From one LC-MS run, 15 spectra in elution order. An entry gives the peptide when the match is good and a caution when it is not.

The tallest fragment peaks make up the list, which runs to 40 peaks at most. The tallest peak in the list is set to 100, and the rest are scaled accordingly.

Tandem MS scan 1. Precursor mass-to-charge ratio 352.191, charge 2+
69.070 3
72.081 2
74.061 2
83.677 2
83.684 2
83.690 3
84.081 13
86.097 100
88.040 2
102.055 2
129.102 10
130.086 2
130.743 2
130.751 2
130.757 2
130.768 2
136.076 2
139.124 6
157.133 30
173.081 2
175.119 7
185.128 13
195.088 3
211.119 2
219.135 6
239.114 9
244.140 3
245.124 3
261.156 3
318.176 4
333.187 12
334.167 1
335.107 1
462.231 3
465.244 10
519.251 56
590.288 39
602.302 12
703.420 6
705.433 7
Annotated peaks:
175.119: y1
333.187: y3
462.231: y4
519.251: y5
590.288: y6
185.128: b2
244.140: y2-18
245.124: y2-17
157.133: a2
86.097: L/I immonium
102.055: E immonium
Candidate: IAGEASR
Confidence in the match: highly likely, 90%
Other candidates: n/a
PTMs: none | Calculated monoisotopic mass: 702.3661 Da | Neutral mass: 702.367 Da

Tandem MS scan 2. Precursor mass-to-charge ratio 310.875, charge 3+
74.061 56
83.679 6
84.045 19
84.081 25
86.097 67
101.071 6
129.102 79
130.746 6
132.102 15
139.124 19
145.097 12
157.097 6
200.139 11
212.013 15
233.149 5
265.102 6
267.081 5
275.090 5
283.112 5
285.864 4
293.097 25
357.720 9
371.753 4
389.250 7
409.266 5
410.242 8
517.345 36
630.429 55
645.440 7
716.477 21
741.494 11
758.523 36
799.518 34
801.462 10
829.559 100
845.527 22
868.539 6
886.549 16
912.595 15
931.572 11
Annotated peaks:
132.102: y1
233.149: y2
389.250: y3
517.345: y4
630.429: y5
758.523: y6
829.559: y7
799.518: b7
741.494: y6-17
74.061: a1
145.097: a2
200.139: AK internal
84.081: K-17 immonium
86.097: L/I immonium
Candidate: TAKLKRTL
Confidence in the match: almost certain, 99%
Other candidates: n/a
PTMs: none | Calculated monoisotopic mass: 929.6022 Da | From protein: Prostate tumor-overexpressed gene 1 protein (PTOV1, Q86YD1) | Neutral mass: 929.603 Da

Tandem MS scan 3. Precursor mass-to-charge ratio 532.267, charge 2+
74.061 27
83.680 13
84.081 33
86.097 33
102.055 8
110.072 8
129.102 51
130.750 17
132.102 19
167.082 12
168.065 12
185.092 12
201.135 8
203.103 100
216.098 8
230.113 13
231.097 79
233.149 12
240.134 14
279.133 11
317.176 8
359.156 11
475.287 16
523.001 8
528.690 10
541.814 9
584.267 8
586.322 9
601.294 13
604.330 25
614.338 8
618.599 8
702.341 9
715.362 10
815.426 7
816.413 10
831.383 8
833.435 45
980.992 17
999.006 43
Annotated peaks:
132.102: y1
233.149: y2
475.287: y4
604.330: y5
833.435: y7
231.097: b2
831.383: b7
586.322: y5-18
715.362: y6-17
815.426: y7-18
816.413: y7-17
74.061: a1
203.103: a2
216.098: NT internal
230.113: TQ internal
359.156: ETQ internal
84.081: K-17 immonium
86.097: L/I immonium
102.055: E immonium
Candidate: TETQEKNTL
Confidence in the match: almost certain, 99%
Other candidates: n/a
PTMs: none | Calculated monoisotopic mass: 1062.5193 Da | From protein: Thymosin beta-10 (TMSB10, P63313) | Neutral mass: 1062.519 Da

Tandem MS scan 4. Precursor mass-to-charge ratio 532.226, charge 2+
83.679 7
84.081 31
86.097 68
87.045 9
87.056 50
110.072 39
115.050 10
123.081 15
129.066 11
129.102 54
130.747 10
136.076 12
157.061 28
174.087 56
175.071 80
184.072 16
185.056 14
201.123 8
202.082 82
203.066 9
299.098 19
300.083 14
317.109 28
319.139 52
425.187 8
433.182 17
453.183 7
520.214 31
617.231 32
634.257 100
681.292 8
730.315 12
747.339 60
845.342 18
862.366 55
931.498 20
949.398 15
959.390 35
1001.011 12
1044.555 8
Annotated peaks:
319.139: y2
433.182: y3
520.214: y4
634.257: y5
747.339: y6
862.366: y7
949.398: y8
202.082: b2
317.109: b3
617.231: y5-17
730.315: y6-17
845.342: y7-17
184.072: b2-18
185.056: b2-17
299.098: b3-18
300.083: b3-17
87.056: a1
174.087: a2
175.071: SD-28 internal
203.066: SD internal
453.183: NSNH internal
86.097: L/I immonium
110.072: H immonium
136.076: Y immonium
Candidate: NSDINSNHY
Confidence in the match: almost certain, 99%
Other candidates: n/a
PTMs: none | Calculated monoisotopic mass: 1062.4367 Da | From protein: Cytosolic carboxypeptidase 1 (AGTPBP1, Q9UPW5) | Neutral mass: 1062.437 Da

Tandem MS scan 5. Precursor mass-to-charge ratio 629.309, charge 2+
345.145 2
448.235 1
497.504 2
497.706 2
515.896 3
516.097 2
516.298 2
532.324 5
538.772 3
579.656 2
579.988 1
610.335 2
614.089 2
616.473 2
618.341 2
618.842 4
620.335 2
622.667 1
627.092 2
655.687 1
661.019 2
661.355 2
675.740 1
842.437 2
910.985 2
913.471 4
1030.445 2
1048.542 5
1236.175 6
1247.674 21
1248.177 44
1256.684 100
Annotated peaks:
345.145: y2
1030.445: y8
842.437: b7
913.471: b8
538.772: b9(2+)
448.235: b8-18(2+)
Candidate: KVDENQKAYY
Confidence in the match: highly likely, 90%
Other candidates: n/a
PTMs: none | Calculated monoisotopic mass: 1256.6037 Da | From protein: Multidrug resistance-associated protein 1 (ABCC1, P33527) | Neutral mass: 1256.603 Da

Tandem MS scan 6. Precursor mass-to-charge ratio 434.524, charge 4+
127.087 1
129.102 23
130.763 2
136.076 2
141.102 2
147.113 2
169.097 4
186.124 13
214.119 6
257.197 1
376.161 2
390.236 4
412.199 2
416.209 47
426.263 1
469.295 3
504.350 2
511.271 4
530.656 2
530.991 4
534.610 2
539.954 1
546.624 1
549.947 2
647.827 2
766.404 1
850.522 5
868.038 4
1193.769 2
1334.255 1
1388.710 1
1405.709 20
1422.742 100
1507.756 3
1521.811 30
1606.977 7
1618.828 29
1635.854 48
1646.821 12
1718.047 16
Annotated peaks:
147.113: y1
504.350: y4
469.295: y8(2+)
1193.769: y10
1606.977: y13
129.102: y1-18
257.197: y2-18
412.199: b3-17
868.038: p(2+)
Candidate: KNWLKKFASKTKKK
Confidence in the match: highly likely, 90%
Other candidates: n/a
PTMs: none | Calculated monoisotopic mass: 1734.0668 Da | From protein: Putative ribosome-binding factor A, mitochondrial (RBFA, Q8N0V3) | Neutral mass: 1734.067 Da

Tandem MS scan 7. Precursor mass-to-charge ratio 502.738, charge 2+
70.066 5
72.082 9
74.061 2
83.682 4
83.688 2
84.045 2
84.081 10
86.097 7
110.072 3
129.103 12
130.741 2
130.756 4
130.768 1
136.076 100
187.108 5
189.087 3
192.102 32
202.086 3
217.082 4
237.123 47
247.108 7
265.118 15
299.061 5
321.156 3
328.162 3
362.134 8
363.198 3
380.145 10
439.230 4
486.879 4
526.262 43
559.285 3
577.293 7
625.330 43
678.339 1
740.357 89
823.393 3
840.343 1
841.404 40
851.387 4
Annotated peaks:
439.230: y3
526.262: y4
625.330: y5
740.357: y6
841.404: y7
265.118: b2
380.145: b3
823.393: b7
321.156: y2-17
247.108: b2-18
362.134: b3-18
237.123: a2
187.108: VS internal
189.087: ST internal
217.082: TD internal
72.082: V immonium
74.061: T immonium
136.076: Y immonium
Candidate: YTDVSTRY
Confidence in the match: almost certain, 99%
Other candidates: n/a
PTMs: none | Calculated monoisotopic mass: 1003.4611 Da | From protein: Thioredoxin-related transmembrane protein 2 (TMX2, Q9Y320) | Neutral mass: 1003.461 Da

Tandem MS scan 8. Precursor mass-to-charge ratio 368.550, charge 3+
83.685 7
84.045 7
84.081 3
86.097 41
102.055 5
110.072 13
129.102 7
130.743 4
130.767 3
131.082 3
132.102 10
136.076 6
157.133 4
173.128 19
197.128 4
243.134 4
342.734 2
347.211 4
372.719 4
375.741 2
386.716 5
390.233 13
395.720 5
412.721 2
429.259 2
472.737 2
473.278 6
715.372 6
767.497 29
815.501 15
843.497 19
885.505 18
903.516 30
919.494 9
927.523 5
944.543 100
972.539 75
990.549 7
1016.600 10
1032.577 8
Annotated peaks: no ion series assigned
Candidate: unidentified
Neutral mass: 1102.628 Da

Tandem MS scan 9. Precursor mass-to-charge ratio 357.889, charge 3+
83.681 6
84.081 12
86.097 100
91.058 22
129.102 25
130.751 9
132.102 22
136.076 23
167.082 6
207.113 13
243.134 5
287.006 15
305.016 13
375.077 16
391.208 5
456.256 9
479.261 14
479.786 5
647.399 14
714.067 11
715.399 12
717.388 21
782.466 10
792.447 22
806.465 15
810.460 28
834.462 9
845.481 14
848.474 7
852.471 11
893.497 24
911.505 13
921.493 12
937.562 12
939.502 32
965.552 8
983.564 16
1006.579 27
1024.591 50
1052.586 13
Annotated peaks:
132.102: y1
717.388: y6
845.481: y7
479.786: y8(2+)
84.081: K-17 immonium
86.097: L/I immonium
Candidate: ILKEQRATL
Confidence in the match: almost certain, 99%
Other candidates: n/a
PTMs: none | Calculated monoisotopic mass: 1070.6448 Da | From protein: UAP56-interacting factor (FYTTD1, Q96QD9) | Neutral mass: 1070.645 Da

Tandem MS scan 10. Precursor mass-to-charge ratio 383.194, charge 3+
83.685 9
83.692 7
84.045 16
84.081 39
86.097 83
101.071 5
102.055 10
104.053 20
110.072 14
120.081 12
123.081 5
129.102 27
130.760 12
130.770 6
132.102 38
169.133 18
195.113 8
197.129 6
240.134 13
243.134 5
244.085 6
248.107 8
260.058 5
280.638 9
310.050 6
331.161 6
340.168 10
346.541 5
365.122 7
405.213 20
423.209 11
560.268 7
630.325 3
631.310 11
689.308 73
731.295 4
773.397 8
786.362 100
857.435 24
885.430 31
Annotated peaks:
132.102: y1
331.161: y8(3+)
423.209: b3
560.268: b4
280.638: b4(2+)
689.308: b5
786.362: b6
885.430: b7
857.435: a7
169.133: PV-28 internal
197.129: PV internal
84.045: E-18 immonium
86.097: L/I immonium
102.055: E immonium
104.053: M immonium
110.072: H immonium
Candidate: REHHEPVMI
Confidence in the match: almost certain, 99%
Other candidates: n/a
PTMs: none | Calculated monoisotopic mass: 1146.5604 Da | From protein: Death-associated protein kinase 1 (DAPK1, P53355) | Neutral mass: 1146.560 Da

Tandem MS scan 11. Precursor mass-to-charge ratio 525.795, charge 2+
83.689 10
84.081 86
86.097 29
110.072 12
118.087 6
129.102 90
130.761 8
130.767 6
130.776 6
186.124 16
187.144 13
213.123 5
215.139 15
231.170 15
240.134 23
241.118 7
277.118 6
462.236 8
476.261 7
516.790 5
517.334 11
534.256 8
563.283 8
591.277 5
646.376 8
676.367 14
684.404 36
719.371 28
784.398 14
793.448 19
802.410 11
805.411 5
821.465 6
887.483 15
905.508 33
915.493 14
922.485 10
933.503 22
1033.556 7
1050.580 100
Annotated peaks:
118.087: y1
231.170: y2
517.334: y5
646.376: y6
793.448: y7
922.485: y8
534.256: b4
591.277: b5
719.371: b6
933.503: b8
240.134: b2-18
241.118: b2-17
802.410: b7-18
915.493: b8-18
563.283: a5
905.508: a8
516.790: p-18(2+)
1050.580: p
462.236: FEGK internal
84.081: K-17 immonium
86.097: L/I immonium
Candidate: KEFEGKTLV
Confidence in the match: almost certain, 99%
Other candidates: n/a
PTMs: none | Calculated monoisotopic mass: 1049.5757 Da | Neutral mass: 1049.575 Da

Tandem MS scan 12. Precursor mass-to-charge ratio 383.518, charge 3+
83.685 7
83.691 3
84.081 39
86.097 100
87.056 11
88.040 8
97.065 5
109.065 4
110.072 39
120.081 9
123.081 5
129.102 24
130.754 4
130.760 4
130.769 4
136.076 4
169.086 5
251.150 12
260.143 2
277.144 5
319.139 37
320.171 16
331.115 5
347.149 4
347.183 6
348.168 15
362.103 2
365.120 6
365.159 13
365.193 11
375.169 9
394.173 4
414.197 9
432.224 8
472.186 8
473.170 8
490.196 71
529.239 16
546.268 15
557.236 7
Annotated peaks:
319.139: y2
432.224: y3
546.268: y4
260.143: b2
375.169: b3
490.196: b4
529.239: y4-17
472.186: b4-18
473.170: b4-17
251.150: LH internal
362.103: MDD internal
365.193: NLH internal
84.081: K-17 immonium
86.097: L/I immonium
87.056: N immonium
88.040: D immonium
110.072: H immonium
136.076: Y immonium
Candidate: KMDDLNLHY
Confidence in the match: almost certain, 99%
Other candidates: n/a
PTMs: none | Calculated monoisotopic mass: 1147.5332 Da | From protein: SPRY domain-containing protein 3 (SPRYD3, Q8NCJ5) | Neutral mass: 1147.532 Da

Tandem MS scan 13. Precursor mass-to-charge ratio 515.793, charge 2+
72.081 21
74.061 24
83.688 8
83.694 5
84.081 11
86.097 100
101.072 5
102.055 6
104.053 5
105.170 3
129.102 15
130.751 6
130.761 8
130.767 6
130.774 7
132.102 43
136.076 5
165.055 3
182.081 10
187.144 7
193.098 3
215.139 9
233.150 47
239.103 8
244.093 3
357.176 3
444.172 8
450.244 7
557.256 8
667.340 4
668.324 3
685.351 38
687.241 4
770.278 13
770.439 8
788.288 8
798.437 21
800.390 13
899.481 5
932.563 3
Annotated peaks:
132.102: y1
233.150: y2
685.351: b6
798.437: b7
899.481: b8
450.244: b8(2+)
215.139: y2-18
667.340: b6-18
668.324: b6-17
770.439: a7
244.093: EN internal
357.176: NEI internal
444.172: AENE internal
74.061: T immonium
84.081: K-17 immonium
86.097: L/I immonium
102.055: E immonium
Candidate: KLAENEITL
Confidence in the match: highly likely, 90%
Other candidates: n/a
PTMs: none | Calculated monoisotopic mass: 1029.5706 Da | From protein: Peptide chain release factor 1-like, mitochondrial (MTRF1L, Q9UGC7) | Neutral mass: 1029.571 Da

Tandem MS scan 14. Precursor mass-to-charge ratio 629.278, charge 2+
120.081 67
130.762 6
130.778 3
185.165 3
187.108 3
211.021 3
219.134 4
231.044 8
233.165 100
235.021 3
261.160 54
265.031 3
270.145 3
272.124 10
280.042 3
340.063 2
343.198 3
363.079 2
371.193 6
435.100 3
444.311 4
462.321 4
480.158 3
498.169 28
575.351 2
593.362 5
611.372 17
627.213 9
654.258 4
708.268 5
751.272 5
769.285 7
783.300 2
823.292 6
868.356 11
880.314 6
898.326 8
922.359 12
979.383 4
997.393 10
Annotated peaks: no ion series assigned
Candidate: no peptide assigned
Neutral mass: 1256.541 Da

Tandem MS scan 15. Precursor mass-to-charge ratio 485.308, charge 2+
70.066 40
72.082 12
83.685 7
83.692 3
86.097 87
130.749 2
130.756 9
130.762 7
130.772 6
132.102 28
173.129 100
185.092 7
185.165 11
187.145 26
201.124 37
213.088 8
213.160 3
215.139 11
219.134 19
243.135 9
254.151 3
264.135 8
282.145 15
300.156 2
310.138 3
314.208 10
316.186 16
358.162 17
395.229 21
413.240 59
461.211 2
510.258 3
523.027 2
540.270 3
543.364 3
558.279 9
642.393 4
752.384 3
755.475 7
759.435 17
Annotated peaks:
215.139: y2
642.393: b6
755.475: b7
70.066: P immonium
72.082: V immonium
86.097: L/I immonium
Candidate: AKQVKSLPV
Confidence in the match: about even, 40%
Other candidates: something else (about even, 60%)
Neutral mass: 968.601 Da
Looks chimeric with: SILEDPPSI (2+), giving y1 132.102, b2 201.124, y2 219.134, b3 314.208, y3 316.186, y4 413.240, b5 558.279, b7 752.384

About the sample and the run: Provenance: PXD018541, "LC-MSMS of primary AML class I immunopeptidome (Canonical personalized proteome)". Sample from Homo sapiens. Conditions of this sample: material: leukemic blasts; clinical group: acute myeloid leukemia; extract: MHC class I peptides. These peptides were analyzed without prior protease digestion. Instrument = Q Exactive HF.